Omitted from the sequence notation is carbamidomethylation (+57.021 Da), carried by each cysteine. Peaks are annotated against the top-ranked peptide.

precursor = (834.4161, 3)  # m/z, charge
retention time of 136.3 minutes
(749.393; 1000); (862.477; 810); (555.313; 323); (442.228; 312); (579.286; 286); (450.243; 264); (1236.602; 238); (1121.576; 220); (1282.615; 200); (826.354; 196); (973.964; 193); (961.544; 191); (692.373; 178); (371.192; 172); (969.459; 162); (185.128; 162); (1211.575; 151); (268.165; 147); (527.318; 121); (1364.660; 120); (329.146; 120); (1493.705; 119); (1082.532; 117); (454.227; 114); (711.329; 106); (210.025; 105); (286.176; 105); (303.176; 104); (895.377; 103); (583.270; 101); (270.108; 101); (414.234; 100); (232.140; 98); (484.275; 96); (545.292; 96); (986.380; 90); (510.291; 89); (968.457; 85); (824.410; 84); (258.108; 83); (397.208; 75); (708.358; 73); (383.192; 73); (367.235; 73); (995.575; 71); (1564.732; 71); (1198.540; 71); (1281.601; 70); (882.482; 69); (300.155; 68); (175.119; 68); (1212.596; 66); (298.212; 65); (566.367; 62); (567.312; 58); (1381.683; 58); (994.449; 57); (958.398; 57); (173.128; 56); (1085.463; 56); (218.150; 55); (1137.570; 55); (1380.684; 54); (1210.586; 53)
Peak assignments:
175.12,y1
232.14,y2
303.18,y3
450.24,y4
579.29,y5
692.37,y6
749.39,y7
862.48,y8
961.54,y9
1121.58,y10
1236.60,y11
1364.66,y12
1493.71,y13
1564.73,y14
973.96,y18²⁺
185.13,b2
371.19,b4
442.23,b5
555.31,b6
824.41,b9
1137.57,b12
414.23,a5
527.32,a6
258.11,int. EQ
268.17,int. LPG
270.11,int. PGD
300.16,int. DAL
329.15,int. AEQ
383.19,int. LPGD
397.21,int. DALP
454.23,int. PGDLA
583.27,int. PGDLAE
Leading candidate: LAADALPGDLAEQDCVLGLEFAGR [confident, 99%]
PTMs: only the fixed ones; Calculated monoisotopic mass: 2500.2268 Da; Intensity explained: 69%; Backbone bonds with an ion: 19 of 23; Precursor neutral mass: 2500.226 Da; Residues whose order the peaks leave open: L1-A2, A3-D4, P7-D9

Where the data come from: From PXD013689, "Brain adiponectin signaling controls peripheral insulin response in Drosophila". Sample source (organism): Drosophila melanogaster. Conditions of this sample: material: whole larvae lysate; extract: anti-Myc immunoprecipitation. The enzyme used for digestion was trypsin. Instrument used: Q Exactive.